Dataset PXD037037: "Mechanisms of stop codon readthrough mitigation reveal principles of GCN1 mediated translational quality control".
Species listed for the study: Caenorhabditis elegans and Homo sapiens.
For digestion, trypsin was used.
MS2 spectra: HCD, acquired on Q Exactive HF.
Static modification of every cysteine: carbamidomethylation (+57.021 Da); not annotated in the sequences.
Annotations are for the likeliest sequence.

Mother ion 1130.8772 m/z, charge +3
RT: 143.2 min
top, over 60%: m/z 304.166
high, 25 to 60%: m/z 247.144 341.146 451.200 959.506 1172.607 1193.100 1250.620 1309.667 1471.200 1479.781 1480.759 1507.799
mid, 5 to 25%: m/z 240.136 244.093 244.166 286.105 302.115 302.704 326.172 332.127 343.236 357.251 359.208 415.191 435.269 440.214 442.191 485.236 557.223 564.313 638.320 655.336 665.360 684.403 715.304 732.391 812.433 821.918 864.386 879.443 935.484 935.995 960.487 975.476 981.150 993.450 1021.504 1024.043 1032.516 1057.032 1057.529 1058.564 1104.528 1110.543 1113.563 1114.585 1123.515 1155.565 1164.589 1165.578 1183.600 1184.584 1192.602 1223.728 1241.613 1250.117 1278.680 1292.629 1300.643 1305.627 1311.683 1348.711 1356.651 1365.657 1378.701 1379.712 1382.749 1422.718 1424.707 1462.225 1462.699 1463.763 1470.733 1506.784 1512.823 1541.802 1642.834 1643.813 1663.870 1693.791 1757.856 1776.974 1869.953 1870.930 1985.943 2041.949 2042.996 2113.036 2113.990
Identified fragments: 435.269 -> y3 +LFR; 564.313 -> y4 +E; 665.360 -> y5 +T; 812.433 -> y6 +F; 959.506 -> y7 +F; 1058.564 -> y8 +V; 1172.607 -> y9 +N; 1309.667 -> y10 +H; 655.336 -> y10(2+); 1479.781 -> y12 +GL; 1642.834 -> y13 +Y; 821.918 -> y13(2+); 1869.953 -> y15 +LN; 935.484 -> y15(2+); 1021.504 -> y17(2+) +GD; 2113.036 -> y18 +A; 1057.032 -> y18(2+); 1113.563 -> y19(2+) +L; 1192.602 -> y21(2+) +GT; 1250.117 -> y22(2+) +D; 1300.643 -> y23(2+) +T; 247.144 -> b2 +FV; 304.166 -> b3 +G; 451.200 -> b4 +M[Oxidation]; 1155.565 -> y9-NH3; 1292.629 -> y10-NH3; 1183.600 -> y21-H2O(2+); 1241.613 -> y22-NH3(2+); 1356.651 -> y24-NH3(2+); 244.093 -> int. NE; 302.115 -> int. GM[Oxidation]P; 341.146 -> int. PNE; 442.191 -> int. PNET; 557.223 -> int. PNETD; 1193.100 -> y21(2+) M+1; 1250.620 -> y22(2+) M+1
Putative peptide: FVGM[Oxidation]PNETDGTLAGDLNYGLHNVFFTELFR
Posterior probability: 0.99
Mods: oxidation on M4; Molecular formula: C154H224N38O47S; Explained intensity: 49%; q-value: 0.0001; Protein's organism: Caenorhabditis elegans; Observed mass: 3389.610 Da; Order taken from the database: F1-V2, P5-E7, G10-T11, G14-D15, L16-N17, G19-L20, L28-R30